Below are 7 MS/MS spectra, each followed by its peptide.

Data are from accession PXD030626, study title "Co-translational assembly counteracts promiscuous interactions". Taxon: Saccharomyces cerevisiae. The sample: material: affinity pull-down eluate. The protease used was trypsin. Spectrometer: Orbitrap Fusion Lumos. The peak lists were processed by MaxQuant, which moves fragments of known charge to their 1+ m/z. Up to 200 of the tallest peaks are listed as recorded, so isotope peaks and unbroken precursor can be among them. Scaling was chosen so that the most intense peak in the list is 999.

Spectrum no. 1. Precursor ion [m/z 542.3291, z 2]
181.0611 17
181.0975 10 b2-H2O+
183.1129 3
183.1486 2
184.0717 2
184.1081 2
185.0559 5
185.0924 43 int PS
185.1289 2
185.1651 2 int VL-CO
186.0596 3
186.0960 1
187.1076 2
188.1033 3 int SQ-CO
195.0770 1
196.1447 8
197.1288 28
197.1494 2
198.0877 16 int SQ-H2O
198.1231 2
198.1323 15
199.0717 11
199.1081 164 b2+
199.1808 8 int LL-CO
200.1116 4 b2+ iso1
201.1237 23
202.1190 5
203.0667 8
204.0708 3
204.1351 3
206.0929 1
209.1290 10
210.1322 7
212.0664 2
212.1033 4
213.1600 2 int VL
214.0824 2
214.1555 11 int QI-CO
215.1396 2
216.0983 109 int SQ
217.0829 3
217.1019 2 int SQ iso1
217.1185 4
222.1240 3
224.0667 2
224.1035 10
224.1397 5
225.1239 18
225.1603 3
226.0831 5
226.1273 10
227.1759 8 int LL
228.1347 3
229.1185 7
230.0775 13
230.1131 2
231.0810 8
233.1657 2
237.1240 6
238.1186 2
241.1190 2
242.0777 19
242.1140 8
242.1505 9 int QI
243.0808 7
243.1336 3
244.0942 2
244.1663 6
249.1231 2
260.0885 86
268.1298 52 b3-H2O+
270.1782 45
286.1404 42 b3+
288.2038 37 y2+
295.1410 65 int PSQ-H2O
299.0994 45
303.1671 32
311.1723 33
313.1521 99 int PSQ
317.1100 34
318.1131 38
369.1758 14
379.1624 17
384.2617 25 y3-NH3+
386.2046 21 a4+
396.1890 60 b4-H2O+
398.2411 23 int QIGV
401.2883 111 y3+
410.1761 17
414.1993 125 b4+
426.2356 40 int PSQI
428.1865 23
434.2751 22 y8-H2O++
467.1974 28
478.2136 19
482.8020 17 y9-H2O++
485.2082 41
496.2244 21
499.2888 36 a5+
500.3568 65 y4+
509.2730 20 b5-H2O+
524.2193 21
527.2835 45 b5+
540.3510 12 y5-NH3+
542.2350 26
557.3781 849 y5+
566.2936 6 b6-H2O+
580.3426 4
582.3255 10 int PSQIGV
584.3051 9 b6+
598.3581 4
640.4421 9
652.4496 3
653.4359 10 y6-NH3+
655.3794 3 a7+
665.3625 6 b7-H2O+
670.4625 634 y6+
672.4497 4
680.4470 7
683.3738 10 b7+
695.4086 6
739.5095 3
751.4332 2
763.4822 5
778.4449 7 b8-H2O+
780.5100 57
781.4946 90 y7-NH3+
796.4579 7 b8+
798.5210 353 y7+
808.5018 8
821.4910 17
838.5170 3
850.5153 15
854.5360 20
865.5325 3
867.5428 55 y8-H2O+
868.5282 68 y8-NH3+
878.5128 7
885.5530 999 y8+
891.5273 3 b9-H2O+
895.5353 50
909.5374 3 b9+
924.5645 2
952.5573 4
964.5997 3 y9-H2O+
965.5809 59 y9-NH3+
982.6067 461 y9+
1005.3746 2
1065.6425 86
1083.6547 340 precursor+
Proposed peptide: TPSQIGVLLR - very strong
Theoretical neutral mass: 1082.6448 Da | Observed mass: 1082.644 Da

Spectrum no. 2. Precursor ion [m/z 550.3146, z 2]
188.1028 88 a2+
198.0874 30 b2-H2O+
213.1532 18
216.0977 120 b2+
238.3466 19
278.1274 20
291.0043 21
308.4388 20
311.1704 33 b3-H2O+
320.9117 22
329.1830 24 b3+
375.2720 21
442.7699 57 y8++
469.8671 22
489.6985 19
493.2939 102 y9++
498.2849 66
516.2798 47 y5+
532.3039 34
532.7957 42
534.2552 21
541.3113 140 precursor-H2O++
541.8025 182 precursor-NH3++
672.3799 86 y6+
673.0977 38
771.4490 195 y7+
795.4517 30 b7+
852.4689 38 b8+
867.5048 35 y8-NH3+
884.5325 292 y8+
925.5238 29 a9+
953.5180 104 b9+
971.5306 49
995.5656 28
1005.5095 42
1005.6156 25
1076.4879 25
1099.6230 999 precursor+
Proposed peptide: NTLVRPNGTK - very strong
Theoretical neutral mass: 1098.6146 Da | Observed mass: 1098.615 Da

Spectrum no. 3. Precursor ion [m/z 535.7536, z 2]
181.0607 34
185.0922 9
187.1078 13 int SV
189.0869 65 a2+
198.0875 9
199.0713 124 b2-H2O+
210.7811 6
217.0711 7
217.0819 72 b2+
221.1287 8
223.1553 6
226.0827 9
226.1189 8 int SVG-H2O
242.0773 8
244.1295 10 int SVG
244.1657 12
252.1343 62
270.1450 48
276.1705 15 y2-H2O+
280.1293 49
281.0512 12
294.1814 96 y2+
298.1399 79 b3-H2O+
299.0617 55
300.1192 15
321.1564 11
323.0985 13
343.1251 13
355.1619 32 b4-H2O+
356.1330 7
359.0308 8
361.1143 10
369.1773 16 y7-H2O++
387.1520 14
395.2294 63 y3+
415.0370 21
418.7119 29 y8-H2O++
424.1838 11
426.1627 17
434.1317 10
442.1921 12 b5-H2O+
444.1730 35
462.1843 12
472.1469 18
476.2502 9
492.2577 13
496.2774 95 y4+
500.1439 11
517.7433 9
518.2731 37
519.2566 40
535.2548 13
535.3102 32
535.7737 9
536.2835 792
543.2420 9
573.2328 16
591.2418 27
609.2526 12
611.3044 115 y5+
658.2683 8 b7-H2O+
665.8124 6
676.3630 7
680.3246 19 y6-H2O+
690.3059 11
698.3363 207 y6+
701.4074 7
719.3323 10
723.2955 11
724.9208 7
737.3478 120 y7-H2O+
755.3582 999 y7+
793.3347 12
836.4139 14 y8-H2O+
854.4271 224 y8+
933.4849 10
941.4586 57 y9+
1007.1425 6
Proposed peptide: ESVGSDTTFK - very strong
Theoretical neutral mass: 1069.4928 Da | Observed mass: 1069.493 Da

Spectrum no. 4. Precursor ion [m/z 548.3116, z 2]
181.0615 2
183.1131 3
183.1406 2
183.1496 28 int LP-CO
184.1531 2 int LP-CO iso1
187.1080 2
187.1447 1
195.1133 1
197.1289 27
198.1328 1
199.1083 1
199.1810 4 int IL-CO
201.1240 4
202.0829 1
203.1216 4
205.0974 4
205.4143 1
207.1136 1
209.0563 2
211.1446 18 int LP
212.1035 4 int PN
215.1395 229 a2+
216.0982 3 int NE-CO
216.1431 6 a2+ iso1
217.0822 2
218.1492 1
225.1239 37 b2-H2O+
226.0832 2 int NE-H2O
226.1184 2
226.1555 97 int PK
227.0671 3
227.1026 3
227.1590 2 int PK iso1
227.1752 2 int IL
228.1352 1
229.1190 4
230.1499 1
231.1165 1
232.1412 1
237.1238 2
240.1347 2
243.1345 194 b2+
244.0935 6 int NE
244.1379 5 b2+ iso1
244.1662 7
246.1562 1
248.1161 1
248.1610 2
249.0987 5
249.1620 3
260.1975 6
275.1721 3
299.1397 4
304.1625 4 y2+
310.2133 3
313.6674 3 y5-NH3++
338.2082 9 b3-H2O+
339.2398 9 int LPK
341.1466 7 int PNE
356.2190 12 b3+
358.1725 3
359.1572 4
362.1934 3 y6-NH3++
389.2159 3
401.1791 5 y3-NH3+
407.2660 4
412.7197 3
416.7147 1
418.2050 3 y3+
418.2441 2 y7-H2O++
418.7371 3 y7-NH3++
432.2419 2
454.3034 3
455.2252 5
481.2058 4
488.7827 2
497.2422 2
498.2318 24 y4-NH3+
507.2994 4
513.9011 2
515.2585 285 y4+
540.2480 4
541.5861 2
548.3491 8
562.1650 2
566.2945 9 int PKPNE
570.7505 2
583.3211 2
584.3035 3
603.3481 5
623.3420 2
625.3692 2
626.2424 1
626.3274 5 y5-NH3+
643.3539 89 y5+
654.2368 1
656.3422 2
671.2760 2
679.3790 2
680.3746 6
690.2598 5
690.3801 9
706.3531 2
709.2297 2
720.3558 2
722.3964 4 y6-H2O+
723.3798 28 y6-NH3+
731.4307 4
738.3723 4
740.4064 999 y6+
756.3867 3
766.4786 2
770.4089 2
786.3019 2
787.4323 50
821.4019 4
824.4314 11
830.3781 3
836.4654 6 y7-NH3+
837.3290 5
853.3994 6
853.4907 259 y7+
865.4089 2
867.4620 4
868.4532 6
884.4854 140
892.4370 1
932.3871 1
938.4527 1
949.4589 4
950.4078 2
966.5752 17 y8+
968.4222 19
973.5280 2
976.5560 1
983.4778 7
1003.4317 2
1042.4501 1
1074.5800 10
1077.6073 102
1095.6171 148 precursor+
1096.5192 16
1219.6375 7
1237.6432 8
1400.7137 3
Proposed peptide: EILPKPNER - very strong
Theoretical neutral mass: 1094.6084 Da | Observed mass: 1094.609 Da

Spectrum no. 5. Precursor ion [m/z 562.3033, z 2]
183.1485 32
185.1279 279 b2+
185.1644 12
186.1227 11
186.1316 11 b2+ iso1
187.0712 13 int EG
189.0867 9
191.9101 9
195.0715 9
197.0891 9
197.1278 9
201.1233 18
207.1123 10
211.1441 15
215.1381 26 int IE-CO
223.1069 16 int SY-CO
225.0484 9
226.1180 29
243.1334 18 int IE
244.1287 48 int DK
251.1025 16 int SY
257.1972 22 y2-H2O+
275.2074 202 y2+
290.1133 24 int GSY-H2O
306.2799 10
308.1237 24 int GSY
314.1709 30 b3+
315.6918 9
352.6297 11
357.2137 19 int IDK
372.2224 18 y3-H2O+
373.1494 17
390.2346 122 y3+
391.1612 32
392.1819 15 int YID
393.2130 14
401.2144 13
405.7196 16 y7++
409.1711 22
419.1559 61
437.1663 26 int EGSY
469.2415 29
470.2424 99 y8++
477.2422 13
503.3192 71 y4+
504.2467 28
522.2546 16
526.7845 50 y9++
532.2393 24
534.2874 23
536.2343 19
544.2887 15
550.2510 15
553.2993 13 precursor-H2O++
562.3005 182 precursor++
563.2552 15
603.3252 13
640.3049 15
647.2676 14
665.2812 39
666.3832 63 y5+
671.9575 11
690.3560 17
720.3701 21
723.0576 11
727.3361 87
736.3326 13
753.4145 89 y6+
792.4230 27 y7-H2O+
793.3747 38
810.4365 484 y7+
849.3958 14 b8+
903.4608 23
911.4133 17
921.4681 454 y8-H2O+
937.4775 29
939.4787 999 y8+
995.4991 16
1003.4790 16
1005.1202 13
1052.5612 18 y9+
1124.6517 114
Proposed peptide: AIEGSYIDKK - very strong
Theoretical neutral mass: 1122.5921 Da | Observed mass: 1122.592 Da

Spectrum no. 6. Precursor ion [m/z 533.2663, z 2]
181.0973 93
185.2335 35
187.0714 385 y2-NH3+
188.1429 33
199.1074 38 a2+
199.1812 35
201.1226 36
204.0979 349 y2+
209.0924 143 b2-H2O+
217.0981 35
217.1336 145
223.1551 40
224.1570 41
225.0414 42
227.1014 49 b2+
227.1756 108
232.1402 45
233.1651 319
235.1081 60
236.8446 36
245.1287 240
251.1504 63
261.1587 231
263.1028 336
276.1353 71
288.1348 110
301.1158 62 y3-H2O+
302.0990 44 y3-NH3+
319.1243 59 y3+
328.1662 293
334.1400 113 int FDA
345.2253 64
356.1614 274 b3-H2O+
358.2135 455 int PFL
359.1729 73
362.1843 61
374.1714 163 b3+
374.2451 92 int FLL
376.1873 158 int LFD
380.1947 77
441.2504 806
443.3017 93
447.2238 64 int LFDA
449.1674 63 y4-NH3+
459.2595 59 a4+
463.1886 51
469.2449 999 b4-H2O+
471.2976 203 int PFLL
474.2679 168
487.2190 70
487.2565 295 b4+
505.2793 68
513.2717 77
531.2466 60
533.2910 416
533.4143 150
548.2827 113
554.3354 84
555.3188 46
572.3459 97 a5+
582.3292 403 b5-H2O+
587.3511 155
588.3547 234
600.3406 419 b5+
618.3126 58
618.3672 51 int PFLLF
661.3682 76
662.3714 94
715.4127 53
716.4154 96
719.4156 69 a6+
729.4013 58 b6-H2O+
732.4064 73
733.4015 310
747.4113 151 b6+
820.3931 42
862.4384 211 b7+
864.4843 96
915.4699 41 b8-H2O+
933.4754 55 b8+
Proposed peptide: EPFLLFDAN - very strong
Theoretical neutral mass: 1064.5179 Da | Observed mass: 1064.518 Da

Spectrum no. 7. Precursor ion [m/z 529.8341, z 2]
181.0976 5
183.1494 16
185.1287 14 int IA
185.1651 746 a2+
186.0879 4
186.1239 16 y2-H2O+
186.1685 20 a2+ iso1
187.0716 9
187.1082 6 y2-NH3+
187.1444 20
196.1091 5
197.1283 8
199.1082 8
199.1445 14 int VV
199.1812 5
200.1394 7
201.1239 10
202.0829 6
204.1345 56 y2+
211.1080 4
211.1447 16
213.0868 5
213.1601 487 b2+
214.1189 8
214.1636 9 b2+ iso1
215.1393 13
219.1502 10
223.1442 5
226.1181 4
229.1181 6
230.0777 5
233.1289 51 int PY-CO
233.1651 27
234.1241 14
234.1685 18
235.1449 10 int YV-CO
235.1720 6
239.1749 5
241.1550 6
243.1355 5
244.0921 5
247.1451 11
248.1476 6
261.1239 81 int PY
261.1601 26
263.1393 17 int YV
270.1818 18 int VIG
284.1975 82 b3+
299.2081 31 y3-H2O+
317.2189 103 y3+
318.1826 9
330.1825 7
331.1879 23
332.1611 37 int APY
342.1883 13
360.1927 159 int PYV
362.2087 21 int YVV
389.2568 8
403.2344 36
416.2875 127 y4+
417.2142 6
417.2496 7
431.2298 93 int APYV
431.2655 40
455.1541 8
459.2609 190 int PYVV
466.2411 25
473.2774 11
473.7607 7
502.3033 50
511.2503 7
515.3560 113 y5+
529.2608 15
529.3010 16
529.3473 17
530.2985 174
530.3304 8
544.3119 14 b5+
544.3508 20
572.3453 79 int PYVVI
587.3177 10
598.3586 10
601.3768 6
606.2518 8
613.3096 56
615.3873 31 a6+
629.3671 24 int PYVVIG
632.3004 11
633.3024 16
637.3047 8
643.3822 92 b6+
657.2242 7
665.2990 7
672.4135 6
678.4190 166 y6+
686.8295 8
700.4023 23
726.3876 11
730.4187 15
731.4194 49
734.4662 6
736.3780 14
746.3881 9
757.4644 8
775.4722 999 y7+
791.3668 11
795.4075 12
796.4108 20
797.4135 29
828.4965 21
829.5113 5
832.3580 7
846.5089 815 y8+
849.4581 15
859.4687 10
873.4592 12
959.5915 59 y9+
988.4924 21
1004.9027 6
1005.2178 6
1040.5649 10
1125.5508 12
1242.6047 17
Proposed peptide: VIAPYVVIGK - very strong
Theoretical neutral mass: 1057.6536 Da | Observed mass: 1057.654 Da